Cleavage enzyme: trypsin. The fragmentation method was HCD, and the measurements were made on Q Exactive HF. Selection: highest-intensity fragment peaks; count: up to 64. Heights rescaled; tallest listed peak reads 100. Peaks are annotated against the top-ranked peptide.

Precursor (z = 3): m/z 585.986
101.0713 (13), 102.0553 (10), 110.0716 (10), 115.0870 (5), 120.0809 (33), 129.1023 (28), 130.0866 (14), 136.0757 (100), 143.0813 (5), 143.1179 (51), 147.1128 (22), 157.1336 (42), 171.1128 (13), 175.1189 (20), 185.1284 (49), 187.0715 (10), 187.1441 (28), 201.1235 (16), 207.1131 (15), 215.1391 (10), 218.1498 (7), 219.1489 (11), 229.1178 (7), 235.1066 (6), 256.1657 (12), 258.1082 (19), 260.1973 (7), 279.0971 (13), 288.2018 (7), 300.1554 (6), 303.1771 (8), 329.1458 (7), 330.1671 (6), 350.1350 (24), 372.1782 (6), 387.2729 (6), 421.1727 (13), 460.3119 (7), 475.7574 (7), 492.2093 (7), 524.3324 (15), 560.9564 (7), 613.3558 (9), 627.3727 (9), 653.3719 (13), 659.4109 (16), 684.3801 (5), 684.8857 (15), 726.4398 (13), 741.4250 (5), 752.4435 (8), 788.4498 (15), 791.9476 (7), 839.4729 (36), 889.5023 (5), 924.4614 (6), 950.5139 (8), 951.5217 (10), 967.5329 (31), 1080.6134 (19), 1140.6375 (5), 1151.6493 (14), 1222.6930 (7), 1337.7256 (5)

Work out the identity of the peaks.
m/z 175.12: y1
m/z 288.20: y2
m/z 387.27: y3
m/z 524.33: y4
m/z 653.37: y5
m/z 752.44: y6
m/z 839.47: y7
m/z 967.53: y8
m/z 1080.61: y9
m/z 1151.65: y10
m/z 1222.69: y11
m/z 1337.73: y12
m/z 185.13: b2
m/z 256.17: b3
m/z 950.51: y8-17
m/z 475.76: y8-17^2+
m/z 157.13: a2
m/z 115.09: AA-28 internal
m/z 143.08: AA internal
m/z 187.07: DA internal
m/z 201.12: VE-28 internal
m/z 207.11: AY-28 internal
m/z 229.12: VE internal
m/z 235.11: AY internal
m/z 258.11: DAA internal
m/z 279.10: YD internal
m/z 350.14: AYD internal
m/z 421.17: AAYD internal
m/z 101.07: immonium Q
m/z 102.06: immonium E
m/z 110.07: immonium H
m/z 136.08: immonium Y
m/z 951.52: y8-17 M+1

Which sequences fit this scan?
IAAYDAALQSVEHVLR
Match confidence: very high, 99%
Lower-ranked matches: none found

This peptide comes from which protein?
peptidylprolyl isomerase (zda, Q7K3D4), residues 266 to 281.

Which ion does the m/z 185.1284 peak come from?
m/z 185.1284 is labelled b2, which refers to the first 2 residues (IA), charge 1+.

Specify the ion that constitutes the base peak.
The ion immonium Y accounts for m/z 136.0757: the immonium ion of tyrosine.

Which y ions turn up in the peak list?
y1, y2, y3, y4, y5, y6, y7, y8, y9, y10, y11 and y12.